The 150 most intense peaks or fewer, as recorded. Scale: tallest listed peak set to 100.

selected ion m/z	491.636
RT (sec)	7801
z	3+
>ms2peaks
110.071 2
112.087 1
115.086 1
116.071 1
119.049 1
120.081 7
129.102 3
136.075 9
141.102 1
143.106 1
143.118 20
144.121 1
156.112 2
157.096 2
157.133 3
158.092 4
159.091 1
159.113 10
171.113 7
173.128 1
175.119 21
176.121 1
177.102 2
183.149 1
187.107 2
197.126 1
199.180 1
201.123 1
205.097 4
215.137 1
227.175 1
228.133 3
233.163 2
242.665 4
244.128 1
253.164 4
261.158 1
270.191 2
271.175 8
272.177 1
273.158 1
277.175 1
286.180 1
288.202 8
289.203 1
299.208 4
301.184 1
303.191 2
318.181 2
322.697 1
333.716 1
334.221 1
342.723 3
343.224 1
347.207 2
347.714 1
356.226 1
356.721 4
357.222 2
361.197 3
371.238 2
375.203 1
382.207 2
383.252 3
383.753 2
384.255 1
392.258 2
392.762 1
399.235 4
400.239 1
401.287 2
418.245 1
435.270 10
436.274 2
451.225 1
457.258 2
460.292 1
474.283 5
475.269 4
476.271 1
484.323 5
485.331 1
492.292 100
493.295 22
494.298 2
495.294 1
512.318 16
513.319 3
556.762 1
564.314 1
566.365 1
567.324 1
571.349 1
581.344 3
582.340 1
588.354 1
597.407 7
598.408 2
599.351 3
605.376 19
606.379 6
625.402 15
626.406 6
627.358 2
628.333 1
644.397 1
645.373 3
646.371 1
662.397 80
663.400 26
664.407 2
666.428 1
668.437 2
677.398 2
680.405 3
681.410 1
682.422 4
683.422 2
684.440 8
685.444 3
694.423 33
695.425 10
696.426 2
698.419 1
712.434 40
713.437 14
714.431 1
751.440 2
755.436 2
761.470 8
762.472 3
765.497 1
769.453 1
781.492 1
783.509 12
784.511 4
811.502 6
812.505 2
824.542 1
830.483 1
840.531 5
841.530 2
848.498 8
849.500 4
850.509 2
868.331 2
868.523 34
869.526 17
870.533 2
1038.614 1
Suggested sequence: LRELLSVGLGFLR
Confidence: 99%
Modifications: none
Theoretical neutral mass: 1471.8875 Da
Backbone bonds with an ion: 11 of 12
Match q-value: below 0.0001
Order not fixed by the main ion series: L9-G10
Annotated peaks:
ion	m/z
R-NH3 immonium	112.087
F immonium	120.081
int. VG-CO	129.102
int. GL-CO	143.118
int. GL-CO iso1	144.121
int. VG	157.096
y1-NH3	158.092
int. SV-CO	159.113
int. GL	171.113
int. LS-CO	173.128
y1	175.119
y1 iso1	176.121
int. GF-CO	177.102
int. SV	187.107
int. LL-CO	199.180
int. LS	201.123
int. GF	205.097
int. LL	227.175
int. GLG	228.133
int. FL-CO	233.163
int. SVG	244.128
b2-NH3	253.164
int. FL	261.158
b2	270.191
y2-NH3	271.175
y2-NH3 iso1	272.177
y2	288.202
y2 iso1	289.203
y5²⁺	303.191
int. LGF	318.181
b6-H2O²⁺	347.714
b6²⁺	356.721
b6²⁺ iso1	357.222
a3	371.238
int. GLGF	375.203
b3-NH3	382.207
b3	399.235
b3 iso1	400.239
y3-NH3	418.245
y3	435.270
y3 iso1	436.274
y4-H2O	474.283
y4-NH3	475.269
y4-NH3 iso1	476.271
a4	484.323
a4 iso1	485.331
b4-NH3	495.294
b4	512.318
b4 iso1	513.319
y5-NH3	588.354
a5	597.407
a5 iso1	598.408
y5	605.376
y5 iso1	606.379
b5	625.402
b5 iso1	626.406
y6-NH3	645.373
y6-NH3 iso1	646.371
y6	662.397
y6 iso1	663.400
y6 iso2	664.407
y12²⁺	680.405
a6	684.440
a6 iso1	685.444
b6-H2O	694.423
b6-H2O iso1	695.425
b6-H2O iso2	696.426
b6	712.434
b6 iso1	713.437
y7	761.470
y7 iso1	762.472
a7	783.509
a7 iso1	784.511
b7	811.502
b7 iso1	812.505
y8-H2O	830.483
a8	840.531
a8 iso1	841.530
y8	848.498
y8 iso1	849.500
y8 iso2	850.509
b8	868.523
b8 iso1	869.526
b8 iso2	870.533

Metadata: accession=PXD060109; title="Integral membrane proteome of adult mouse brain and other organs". The specimen is from Mus musculus. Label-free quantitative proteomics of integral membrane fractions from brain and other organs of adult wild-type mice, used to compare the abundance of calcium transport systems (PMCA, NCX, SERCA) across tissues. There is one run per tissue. Digestion: trypsin.